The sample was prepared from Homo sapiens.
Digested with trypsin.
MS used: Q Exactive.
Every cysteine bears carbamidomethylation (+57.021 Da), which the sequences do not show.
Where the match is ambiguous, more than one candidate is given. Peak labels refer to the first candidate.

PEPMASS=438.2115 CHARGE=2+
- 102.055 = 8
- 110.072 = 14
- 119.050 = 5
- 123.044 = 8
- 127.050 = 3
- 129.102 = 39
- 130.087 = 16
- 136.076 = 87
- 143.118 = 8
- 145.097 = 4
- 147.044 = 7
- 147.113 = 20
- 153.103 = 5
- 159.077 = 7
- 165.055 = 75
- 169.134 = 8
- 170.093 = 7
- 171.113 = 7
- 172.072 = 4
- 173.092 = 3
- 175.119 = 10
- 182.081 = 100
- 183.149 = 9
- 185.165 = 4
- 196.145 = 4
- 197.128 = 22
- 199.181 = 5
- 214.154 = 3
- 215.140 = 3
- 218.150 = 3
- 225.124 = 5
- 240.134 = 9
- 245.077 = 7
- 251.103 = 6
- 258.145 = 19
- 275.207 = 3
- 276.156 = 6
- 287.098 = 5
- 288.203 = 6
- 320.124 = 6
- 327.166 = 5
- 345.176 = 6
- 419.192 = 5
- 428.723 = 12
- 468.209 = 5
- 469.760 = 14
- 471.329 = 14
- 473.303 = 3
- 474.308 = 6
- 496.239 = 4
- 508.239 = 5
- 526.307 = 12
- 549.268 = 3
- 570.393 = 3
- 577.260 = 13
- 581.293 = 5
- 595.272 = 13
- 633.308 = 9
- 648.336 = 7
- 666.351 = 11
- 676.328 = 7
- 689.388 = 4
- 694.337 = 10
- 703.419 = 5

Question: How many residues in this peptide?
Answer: Residue count: 7.

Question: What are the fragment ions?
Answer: y1 182.081, b2 258.145, b3 345.176, b4 508.239, b5 595.272, b6 694.337, b2-H2O 240.134, b3-H2O 327.166, b5-H2O 577.260, b6-H2O 676.328, immonium E 102.055, immonium Y 136.076

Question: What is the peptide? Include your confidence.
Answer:
#1 KESYSVY | very strong